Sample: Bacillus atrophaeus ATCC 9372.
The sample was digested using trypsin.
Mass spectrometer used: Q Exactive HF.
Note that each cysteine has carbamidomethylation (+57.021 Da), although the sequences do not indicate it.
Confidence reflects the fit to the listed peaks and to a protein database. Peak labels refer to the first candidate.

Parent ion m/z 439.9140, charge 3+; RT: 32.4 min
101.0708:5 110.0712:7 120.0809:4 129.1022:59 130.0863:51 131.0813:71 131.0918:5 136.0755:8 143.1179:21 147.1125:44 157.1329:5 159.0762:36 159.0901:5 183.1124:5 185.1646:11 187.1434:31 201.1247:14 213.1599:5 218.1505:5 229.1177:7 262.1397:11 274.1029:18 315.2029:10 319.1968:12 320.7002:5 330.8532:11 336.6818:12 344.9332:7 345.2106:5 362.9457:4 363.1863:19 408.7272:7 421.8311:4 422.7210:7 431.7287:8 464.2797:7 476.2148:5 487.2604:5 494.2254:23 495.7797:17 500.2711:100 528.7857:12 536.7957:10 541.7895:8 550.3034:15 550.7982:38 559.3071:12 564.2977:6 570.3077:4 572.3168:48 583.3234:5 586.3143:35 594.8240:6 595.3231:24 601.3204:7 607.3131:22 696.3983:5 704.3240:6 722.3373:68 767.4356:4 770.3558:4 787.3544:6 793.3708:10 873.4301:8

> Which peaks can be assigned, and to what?
120.0809,immonium F
129.1022,y1-H2O+
130.0863,y1-NH3+
147.1125,y1+
185.1646,a2+
201.1247,y2-NH3+
213.1599,b2+
218.1505,y2+
319.1968,y3+
320.7002,b5++
330.8532,y8+++
408.7272,y7-H2O++
487.2604,y8-NH3++
495.7797,y8++
500.2711,b8++
541.7895,b9-H2O++
550.7982,b9++
586.3143,b10++
601.3204,y10-NH3++

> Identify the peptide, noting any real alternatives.
* VLDRRPFDTAK	0.99
Another precursor seems to contribute: SADLMTDK, charge 2, m/z 440.71; its peaks: b2+ 159.0762, y2+ 262.1397, b3+ 274.1029, y3+ 363.1863, y4+ 494.2254, y5+ 607.3131, y6+ 722.3373